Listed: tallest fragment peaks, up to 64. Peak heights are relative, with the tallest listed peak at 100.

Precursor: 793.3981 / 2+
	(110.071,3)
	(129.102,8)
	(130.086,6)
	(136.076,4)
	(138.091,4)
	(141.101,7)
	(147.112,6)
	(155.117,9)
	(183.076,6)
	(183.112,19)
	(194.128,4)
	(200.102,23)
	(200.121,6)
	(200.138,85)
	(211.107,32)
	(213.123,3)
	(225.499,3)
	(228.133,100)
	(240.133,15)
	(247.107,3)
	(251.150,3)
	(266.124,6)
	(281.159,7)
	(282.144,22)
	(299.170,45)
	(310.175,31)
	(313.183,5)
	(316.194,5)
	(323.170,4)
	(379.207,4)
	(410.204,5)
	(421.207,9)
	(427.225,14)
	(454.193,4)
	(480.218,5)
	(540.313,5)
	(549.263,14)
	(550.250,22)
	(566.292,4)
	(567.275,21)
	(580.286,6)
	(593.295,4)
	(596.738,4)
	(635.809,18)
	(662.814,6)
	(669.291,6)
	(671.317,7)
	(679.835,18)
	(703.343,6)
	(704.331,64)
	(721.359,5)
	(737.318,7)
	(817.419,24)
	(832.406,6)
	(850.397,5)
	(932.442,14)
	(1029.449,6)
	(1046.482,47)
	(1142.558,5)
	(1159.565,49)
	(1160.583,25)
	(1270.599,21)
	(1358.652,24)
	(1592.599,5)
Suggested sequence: NLAQLNDIHQQ[Deamidated]YK
Assignment confidence: 0.75
Alternative assignments: NLAQLNDIHQ[Deamidated]QYK 0.25
Taxon: Homo sapiens
Fragment ions, taking the likeliest candidate:
110.071	imm H
129.102	y1-H2O
130.086	y1-NH3
136.076	imm Y
147.112	y1
200.102	internal AQ
200.138	a2
211.107	b2-NH3
228.133	b2
251.150	internal IH
266.124	internal HQ
281.159	b3-H2O
282.144	b3-NH3
299.170	b3
310.175	y2
313.183	internal LAQ
379.207	internal IHQ
410.204	b4-NH3
421.207	y3-H2O
427.225	b4
480.218	internal NDIH
540.313	b5
549.263	y4-H2O
550.250	y4-NH3
567.275	y4
580.286	y9++
635.809	y10-NH3++
671.317	y11-NH3++
679.835	y11++
704.331	y5
817.419	y6
932.442	y7
1029.449	y8-NH3
1046.482	y8
1159.565	y9
1270.599	y10-NH3
1358.652	y11

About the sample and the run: The biological source of the sample is Homo sapiens. Protein digestion was performed with trypsin. Frag. method: HCD.